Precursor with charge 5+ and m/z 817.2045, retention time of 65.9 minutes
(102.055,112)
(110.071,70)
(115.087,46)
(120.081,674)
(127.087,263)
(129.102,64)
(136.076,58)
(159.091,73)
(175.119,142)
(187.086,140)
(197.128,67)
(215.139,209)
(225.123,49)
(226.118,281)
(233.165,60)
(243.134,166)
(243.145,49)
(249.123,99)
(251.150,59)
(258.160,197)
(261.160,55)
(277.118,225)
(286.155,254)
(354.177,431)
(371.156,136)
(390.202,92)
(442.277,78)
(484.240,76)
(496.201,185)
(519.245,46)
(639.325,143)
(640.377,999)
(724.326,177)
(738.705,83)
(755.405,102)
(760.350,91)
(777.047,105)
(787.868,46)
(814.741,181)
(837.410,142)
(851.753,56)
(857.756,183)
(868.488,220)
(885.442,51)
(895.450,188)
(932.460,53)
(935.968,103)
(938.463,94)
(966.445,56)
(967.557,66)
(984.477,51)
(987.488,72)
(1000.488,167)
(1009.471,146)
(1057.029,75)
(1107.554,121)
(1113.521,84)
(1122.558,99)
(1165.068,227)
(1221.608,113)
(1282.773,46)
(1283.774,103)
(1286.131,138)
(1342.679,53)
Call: no peptide assigned

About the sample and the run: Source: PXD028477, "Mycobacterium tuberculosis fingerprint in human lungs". Organisms in this study: Homo sapiens and Mycobacterium tuberculosis H37Rv. Experimental condition: material: exhaled breath condensate; extract: total protein, trypsin digest. The protease here was trypsin. These spectra were measured on Q Exactive HF-X.